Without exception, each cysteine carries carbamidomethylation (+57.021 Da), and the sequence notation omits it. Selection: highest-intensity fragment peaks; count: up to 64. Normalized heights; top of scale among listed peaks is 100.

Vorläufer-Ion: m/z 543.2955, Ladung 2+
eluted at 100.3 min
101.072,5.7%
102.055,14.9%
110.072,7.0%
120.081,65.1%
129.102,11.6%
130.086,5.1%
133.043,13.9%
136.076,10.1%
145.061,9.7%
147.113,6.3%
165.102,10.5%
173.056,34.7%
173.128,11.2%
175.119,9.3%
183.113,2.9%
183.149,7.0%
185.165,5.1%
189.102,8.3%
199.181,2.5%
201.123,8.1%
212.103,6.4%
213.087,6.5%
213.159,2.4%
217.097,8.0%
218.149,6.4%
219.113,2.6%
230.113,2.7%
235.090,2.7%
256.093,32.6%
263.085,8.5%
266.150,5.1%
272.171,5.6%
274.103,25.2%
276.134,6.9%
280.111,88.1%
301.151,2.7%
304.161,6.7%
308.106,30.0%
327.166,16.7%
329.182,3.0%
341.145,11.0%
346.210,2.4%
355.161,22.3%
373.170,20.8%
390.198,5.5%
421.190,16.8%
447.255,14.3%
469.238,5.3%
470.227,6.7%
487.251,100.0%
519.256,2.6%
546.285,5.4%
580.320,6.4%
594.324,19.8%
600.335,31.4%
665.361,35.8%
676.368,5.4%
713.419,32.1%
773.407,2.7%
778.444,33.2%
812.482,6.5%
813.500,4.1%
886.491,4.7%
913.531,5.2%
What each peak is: imm(E) (102.06); y1-H2O (129.10); y1-NH3 (130.09); a1 (145.06); y1 (147.11); b1 (173.06); b2-H2O (256.09); b2 (274.10); PNE internal (341.15); b3-H2O (355.16); b3 (373.17); y3 (390.20); y4-H2O (469.24); y4-NH3 (470.23); y4 (487.25); y5 (600.34); y6 (713.42); y7 (812.48); y8 (913.53)
Top hit: [Carbamyl]-ETVIIPNEK
Conf.: 90%
Alternative assignments: -
Mods: carbamylation on the N-terminus | Chemical formula: C47H80N12O17 | Monoisotopic mass: 1084.5764 Da | Matched intensity: 42% | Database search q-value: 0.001 | Organism: Macaca mulatta | Precursor neutral mass: 1084.576 Da | Stretches of unproven order: N7-E8

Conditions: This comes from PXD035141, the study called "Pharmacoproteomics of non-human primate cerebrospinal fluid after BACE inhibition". The sample originates from Macaca mulatta. The sample: material: cerebrospinal fluid. Protein digestion was performed with trypsin. Fragmentation was carried out by HCD, with Q Exactive as the instrument.